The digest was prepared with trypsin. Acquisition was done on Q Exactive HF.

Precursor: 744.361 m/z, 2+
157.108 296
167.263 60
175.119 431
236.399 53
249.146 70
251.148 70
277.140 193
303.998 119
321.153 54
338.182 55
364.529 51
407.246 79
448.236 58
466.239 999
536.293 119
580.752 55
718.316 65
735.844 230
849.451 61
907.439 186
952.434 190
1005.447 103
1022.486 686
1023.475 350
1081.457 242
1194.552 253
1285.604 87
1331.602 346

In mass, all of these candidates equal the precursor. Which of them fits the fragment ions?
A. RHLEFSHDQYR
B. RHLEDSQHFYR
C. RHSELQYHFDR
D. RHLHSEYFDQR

Best fit: A

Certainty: confident, 99%
Fragment matches: 157.108: y1-H2O; 175.119: y1; 251.148: internal HL; 277.140: b2-NH3; 321.153: y2-NH3; 338.182: y2; 407.246: b3; 466.239: y3; 536.293: b4; 718.316: y5; 735.844: p-NH3(2+); 907.439: b7; 952.434: y7; 1005.447: b8-NH3; 1022.486: b8; 1081.457: y8; 1194.552: y9; 1331.602: y10